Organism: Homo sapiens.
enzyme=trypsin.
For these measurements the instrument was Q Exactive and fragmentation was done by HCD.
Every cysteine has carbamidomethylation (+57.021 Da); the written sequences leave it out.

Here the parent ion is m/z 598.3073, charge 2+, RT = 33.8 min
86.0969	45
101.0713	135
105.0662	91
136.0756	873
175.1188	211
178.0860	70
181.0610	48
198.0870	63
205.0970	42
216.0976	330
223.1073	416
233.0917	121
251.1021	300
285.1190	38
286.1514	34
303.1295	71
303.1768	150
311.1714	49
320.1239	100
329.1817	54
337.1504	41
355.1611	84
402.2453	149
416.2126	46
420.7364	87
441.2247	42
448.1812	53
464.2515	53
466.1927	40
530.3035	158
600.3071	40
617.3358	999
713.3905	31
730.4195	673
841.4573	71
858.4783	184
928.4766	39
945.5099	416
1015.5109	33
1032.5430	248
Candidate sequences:
1) YSSQLSQVQR (99%)
PTMs: none
Error: +0.6 ppm
Intensity explained: 94%
Bonds covered: 9 of 9
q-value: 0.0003
From protein: Keratin, type I cuticular Ha3-I (KRT33A, O76009)
Protein positions: 307-316
Residues the ladder does not order: none
Interpreted peaks: 175.1188 -> y1 | 303.1768 -> y2 | 402.2453 -> y3 | 530.3035 -> y4 | 617.3358 -> y5 | 730.4195 -> y6 | 858.4783 -> y7 | 945.5099 -> y8 | 1032.5430 -> y9 | 251.1021 -> b2 | 466.1927 -> b4 | 286.1514 -> y2-NH3 | 600.3071 -> y5-NH3 | 713.3905 -> y6-NH3 | 841.4573 -> y7-NH3 | 420.7364 -> y7-H2O++ | 928.4766 -> y8-NH3 | 464.2515 -> y8-H2O++ | 1015.5109 -> y9-NH3 | 233.0917 -> b2-H2O | 320.1239 -> b3-H2O | 448.1812 -> b4-H2O | 223.1073 -> a2 | 198.0870 -> internal-SQ-H2O | 216.0976 -> internal-SQ | 285.1190 -> internal-SSQ-H2O | 303.1295 -> internal-SSQ | 311.1714 -> internal-SQL-H2O | 329.1817 -> internal-SQL | 416.2126 -> internal-SSQL | 86.0969 -> imm. L/I | 101.0713 -> imm. Q | 136.0756 -> imm. Y